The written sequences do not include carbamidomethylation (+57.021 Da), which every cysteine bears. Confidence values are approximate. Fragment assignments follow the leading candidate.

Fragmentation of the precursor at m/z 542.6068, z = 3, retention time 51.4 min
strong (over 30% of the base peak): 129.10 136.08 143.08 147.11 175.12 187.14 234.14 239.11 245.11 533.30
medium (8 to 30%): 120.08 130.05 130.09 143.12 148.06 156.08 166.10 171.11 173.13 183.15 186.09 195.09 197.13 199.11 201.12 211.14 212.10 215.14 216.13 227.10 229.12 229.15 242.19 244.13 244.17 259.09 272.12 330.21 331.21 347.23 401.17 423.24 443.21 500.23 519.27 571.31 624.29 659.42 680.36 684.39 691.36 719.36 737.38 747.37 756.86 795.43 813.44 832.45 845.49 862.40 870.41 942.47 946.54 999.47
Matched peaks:
mz,ion
175.12,y_1
519.27,y_4
747.37,y_6
862.40,y_7
999.47,y_8
500.23,y_8^2
756.86,y_14^2
171.11,b_2
719.36,y_13-H2O^2
143.12,a_2
First choice: LGGQATVHDVEGTWR, fairly high
Mods: none; Intensity explained: 12%; Observed mass: 1624.799 Da; Residues whose order the peaks leave open: G3-V7, V10-E11, G12-W14

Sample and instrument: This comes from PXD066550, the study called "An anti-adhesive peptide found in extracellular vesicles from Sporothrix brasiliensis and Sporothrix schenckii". Sample species: Sporothrix sp. The digest was prepared with trypsin. Data were collected with HCD fragmentation on Orbitrap Exploris 480.